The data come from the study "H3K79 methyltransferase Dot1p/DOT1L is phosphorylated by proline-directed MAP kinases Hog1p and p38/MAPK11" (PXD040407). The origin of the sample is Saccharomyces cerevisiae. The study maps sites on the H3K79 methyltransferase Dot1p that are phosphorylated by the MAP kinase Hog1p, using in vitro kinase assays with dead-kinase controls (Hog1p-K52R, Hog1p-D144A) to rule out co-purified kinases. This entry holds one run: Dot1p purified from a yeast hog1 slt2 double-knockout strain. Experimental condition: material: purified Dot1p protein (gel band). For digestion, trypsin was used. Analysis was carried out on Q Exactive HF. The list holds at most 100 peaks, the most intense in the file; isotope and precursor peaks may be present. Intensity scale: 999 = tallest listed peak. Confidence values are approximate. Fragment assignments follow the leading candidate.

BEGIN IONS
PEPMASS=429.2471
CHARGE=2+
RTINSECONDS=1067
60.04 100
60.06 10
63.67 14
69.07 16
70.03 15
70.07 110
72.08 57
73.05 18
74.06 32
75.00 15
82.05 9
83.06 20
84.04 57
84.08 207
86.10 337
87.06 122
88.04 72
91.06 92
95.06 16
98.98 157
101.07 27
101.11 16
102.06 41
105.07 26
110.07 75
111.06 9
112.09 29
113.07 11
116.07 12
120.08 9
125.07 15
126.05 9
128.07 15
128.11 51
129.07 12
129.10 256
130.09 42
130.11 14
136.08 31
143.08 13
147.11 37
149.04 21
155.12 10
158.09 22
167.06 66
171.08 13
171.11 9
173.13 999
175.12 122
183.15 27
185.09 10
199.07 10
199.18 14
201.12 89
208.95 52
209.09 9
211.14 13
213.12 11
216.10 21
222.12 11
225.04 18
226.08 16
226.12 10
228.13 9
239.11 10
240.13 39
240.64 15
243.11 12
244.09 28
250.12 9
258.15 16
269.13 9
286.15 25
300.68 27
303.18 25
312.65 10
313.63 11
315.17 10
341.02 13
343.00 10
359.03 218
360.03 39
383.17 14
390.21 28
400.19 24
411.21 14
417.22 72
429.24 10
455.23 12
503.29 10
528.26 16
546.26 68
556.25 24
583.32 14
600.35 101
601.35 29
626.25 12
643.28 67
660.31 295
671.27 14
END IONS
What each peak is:
y1 +R	175.12
y3 +TN	390.21
y4 +I	503.29
y5 +P	600.35
y5^2	300.68
b2 +KE	258.15
y1-NH3	158.09
y5-NH3	583.32
b2-H2O	240.13
a1	101.11
precursor^2	429.24
P immonium	70.07
T immonium	74.06
E-H2O immonium	84.04
K-NH3 immonium	84.08
L/I immonium	86.10
N immonium	87.06
E immonium	102.06
R-NH3 immonium	112.09
y5 13C	601.35
Assignment: KEPITNR, 0.95
Mods: none
Precursor error: +3.5 ppm
Matched intensity: 27%
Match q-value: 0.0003
Taxon: Saccharomyces cerevisiae
Precursor neutral mass: 856.480 Da